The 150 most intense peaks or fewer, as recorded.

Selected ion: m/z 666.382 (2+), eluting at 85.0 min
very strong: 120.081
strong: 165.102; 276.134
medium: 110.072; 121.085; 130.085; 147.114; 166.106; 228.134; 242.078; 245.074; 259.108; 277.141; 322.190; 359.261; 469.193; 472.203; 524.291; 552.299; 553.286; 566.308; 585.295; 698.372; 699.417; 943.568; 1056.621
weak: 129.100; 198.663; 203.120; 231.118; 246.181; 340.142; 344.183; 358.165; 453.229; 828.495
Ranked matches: {"FQLDELNLLVK": 0.90}
PTMs: none; Molecular formula: C62H102N14O18; Share of listed intensity explained: 53%; Taxon: Streptococcus pneumoniae; Neutral mass: 1330.749 Da; Residues the ladder does not order: F1-Q2, L3-L8
Fragment annotation: 120.081 is F immonium; 121.085 is F immonium isotope; 130.085 is y1-NH3; 147.114 is y1; 228.134 is internal LN; 246.181 is y2; 259.108 is b2-NH3; 276.134 is b2; 277.141 is b2 isotope; 359.261 is y3; 472.203 is internal DELN; 1056.621 is y9

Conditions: Organisms in this study: Streptococcus pneumoniae TIGR4 and Streptococcus pneumoniae D39. Sample details: strain: TIGR4; genotype: wild type; material: cell lysate; extract: size-exclusion fractions 4-5, >10 kDa, SDS-PAGE band. The digest was prepared with trypsin. Mass spectrometer: Q Exactive HF.